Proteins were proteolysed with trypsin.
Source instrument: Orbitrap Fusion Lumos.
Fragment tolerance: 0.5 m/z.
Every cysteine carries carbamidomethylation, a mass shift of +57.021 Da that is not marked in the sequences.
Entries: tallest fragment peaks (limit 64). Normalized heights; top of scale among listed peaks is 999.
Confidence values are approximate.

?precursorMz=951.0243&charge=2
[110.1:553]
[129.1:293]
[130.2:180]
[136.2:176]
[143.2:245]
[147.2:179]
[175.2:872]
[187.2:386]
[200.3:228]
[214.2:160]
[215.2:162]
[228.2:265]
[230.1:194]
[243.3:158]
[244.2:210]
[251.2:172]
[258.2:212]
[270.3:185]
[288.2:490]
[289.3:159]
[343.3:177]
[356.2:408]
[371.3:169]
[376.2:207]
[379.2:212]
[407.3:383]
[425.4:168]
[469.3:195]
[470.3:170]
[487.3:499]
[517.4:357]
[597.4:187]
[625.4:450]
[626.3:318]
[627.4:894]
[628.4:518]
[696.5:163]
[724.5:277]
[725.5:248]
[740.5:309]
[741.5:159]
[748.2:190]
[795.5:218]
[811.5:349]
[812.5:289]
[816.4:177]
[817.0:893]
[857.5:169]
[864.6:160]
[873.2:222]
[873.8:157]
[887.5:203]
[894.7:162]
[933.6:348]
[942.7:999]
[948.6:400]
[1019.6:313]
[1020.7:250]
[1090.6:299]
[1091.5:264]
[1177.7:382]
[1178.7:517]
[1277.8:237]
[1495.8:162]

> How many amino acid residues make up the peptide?
Length: 17 residues.

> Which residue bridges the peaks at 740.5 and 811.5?
The peaks are 71.0 apart, matching alanine (A) with residue mass 71.0.

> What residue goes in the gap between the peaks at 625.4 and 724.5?
The observed gap, 99.1, agrees with the residue mass of valine (V), 99.1.

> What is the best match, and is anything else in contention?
{"GVIHW[Dioxidation]VSAAHALPIEIR": "good"}

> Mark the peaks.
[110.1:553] Imm-H
[129.1:293] a(2)
[130.2:180] n/a
[136.2:176] n/a
[143.2:245] n/a
[147.2:179] n/a
[175.2:872] y(1)
[187.2:386] n/a
[200.3:228] n/a
[214.2:160] n/a
[215.2:162] n/a
[228.2:265] n/a
[230.1:194] n/a
[243.3:158] n/a
[244.2:210] n/a
[251.2:172] n/a
[258.2:212] n/a
[270.3:185] b(3)
[288.2:490] y(2)
[289.3:159] n/a
[343.3:177] n/a
[356.2:408] n/a
[371.3:169] n/a
[376.2:207] n/a
[379.2:212] a(4)
[407.3:383] b(4)
[425.4:168] n/a
[469.3:195] n/a
[470.3:170] n/a
[487.3:499] n/a
[517.4:357] n/a
[597.4:187] a(5)
[625.4:450] b(5)
[626.3:318] n/a
[627.4:894] y(5)
[628.4:518] n/a
[696.5:163] a(6)
[724.5:277] b(6)
[725.5:248] n/a
[740.5:309] y(6)
[741.5:159] y(6) iso1
[748.2:190] y(13)++
[795.5:218] n/a
[811.5:349] y(7)
[812.5:289] n/a
[816.4:177] n/a
[817.0:893] n/a
[857.5:169] n/a
[864.6:160] n/a
[873.2:222] y(15)++
[873.8:157] n/a
[887.5:203] n/a
[894.7:162] n/a
[933.6:348] n/a
[942.7:999] n/a
[948.6:400] y(8)
[1019.6:313] y(9)
[1020.7:250] y(9) iso1
[1090.6:299] b(10)
[1091.5:264] n/a
[1177.7:382] y(11)
[1178.7:517] n/a
[1277.8:237] n/a
[1495.8:162] n/a

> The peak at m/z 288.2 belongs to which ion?
Ion y(2) is the peak at m/z 288.2: the last 2 residues (IR), charge 1+.

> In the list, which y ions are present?
y1, y2, y5, y6, y7, y8, y9, y11, y13 and y15.

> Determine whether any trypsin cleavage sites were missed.
None were missed.

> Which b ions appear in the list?
b3, b4, b5, b6 and b10.